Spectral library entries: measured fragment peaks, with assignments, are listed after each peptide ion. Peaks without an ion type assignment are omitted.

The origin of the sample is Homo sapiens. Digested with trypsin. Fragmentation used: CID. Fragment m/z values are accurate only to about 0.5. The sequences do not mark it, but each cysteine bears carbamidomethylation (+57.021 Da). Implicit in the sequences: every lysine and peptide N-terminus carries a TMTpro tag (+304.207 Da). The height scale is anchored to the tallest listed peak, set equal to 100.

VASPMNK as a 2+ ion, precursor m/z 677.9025
376.27 23 a1
404.22 66 b1
405.20 7 b1 isotope
451.27 20 y1
475.28 44 b2
544.24 8 b3-H2O
548.33 10 y2-NH3
562.26 72 b3
565.30 14 y2
668.79 42 precursor-H2O^2
790.36 12 b5
793.44 100 y4
794.43 22 y4 isotope
880.40 44 y5
881.41 8 y5 isotope
904.40 15 b6
905.47 8 b6 isotope
951.49 76 y6
952.55 21 y6 isotope
Reliability: high, 98%